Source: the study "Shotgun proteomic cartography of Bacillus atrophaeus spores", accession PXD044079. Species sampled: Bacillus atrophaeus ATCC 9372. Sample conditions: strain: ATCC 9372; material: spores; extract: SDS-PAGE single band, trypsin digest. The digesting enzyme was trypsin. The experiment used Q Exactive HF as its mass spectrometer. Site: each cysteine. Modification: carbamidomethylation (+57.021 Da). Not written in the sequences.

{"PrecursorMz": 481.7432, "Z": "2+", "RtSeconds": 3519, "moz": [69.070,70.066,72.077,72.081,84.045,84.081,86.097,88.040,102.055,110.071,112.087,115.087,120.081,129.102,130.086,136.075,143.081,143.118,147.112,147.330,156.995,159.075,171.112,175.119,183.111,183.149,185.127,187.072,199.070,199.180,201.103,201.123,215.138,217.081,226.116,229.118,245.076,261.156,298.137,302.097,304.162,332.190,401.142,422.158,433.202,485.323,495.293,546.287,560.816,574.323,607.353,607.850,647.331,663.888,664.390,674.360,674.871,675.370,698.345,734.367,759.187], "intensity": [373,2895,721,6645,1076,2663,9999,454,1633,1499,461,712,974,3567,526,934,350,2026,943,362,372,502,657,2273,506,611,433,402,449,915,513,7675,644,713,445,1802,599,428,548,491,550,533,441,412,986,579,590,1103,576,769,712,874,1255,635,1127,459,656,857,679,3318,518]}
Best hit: DLSTLEER
ID confidence: 0.99
Close rivals: -
Molecular formula: C39H67N11O17
Mass error: +0.2 ppm
Explained intensity: 43%
From protein: DeoR family transcriptional regulator (BATR1942_04955, A0ABN3Z8P4)
Protein positions: 39-46
Labelled peaks: 84.045 = imm(E-H2O) | 86.097 = imm(L/I) | 88.040 = a1 | 102.055 = imm(E) | 112.087 = imm(R-NH3) | 175.119 = y1 | 201.123 = a2 | 229.118 = b2 | 298.137 = b3-H2O | 304.162 = y2 | 433.202 = y3 | 546.287 = y4 | 647.331 = y5 | 734.367 = y6